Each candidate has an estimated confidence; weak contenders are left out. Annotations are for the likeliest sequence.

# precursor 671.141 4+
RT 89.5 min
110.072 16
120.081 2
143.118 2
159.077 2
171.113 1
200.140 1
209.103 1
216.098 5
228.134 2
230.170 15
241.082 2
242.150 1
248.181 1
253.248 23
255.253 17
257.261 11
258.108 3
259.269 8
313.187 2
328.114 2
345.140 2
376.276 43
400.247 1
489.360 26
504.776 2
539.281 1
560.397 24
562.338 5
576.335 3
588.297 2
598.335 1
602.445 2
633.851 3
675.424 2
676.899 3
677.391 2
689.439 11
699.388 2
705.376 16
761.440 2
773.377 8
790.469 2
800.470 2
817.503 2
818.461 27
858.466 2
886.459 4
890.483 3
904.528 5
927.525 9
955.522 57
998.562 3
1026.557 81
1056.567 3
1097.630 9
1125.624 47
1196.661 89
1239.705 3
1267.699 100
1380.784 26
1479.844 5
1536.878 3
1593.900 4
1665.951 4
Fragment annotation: 376.276 (y_1+ +K[TMT6plex]), 489.360 (y_2+ +I), 560.397 (y_3+ +A), 689.439 (y_4+ +E), 817.503 (y_5+ +Q), 904.528 (y_6+ +S), 576.335 (b_4+), 705.376 (b_5+ +E), 818.461 (b_6+ +L), 955.522 (b_7+ +H), 1026.557 (b_8+ +A), 1125.624 (b_9+ +V), 1196.661 (b_10+ +A), 1267.699 (b_11+ +A), 1380.784 (b_12+ +L), 1479.844 (b_13+ +V), 1536.878 (b_14+ +G), 1593.900 (b_15+ +G), 800.470 (y_5-NH3+), 400.247 (y_5-H2O++), 504.776 (b_8-H2O++), 790.469 (a_6+), 927.525 (a_7+), 998.562 (a_8+), 1097.630 (a_9+), 1239.705 (a_11+), 143.118 (int(AV-CO)), 159.077 (int(AS)), 171.113 (int(AV)), 209.103 (int(HA)), 216.098 (int(SQ)), 228.134 (int(GGI)), 242.150 (int(AVA)), 258.108 (int(QE)), 313.187 (int(AVAA)), 345.140 (int(SQE)), 110.072 (H immonium), 120.081 (F immonium), 230.170 (whole tag)
Candidate: [TMT6plex]-FGAAELHAVAALVGGIASQEAIK[TMT6plex] (99%)
Mods: a TMT 6/10/11-plex tag on the N-terminus and a TMT 6/10/11-plex tag on K23 | Elemental formula: C116[13C]8H203N29[15N]2O34 | Theoretical neutral mass: 2680.5318 Da | Backbone bonds with an ion: 18 of 22 | From protein: NEDD8-activating enzyme E1 regulatory subunit (KIW84_075411, A0A9D4VTM4)

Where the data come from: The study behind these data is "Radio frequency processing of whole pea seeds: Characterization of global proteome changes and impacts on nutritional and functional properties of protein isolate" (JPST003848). The sample material stems from Lathyrus oleraceus subsp. oleraceus. Sample details: material: seed protein isolate. Digestion protease: trypsin. MS/MS acquired on Q Exactive.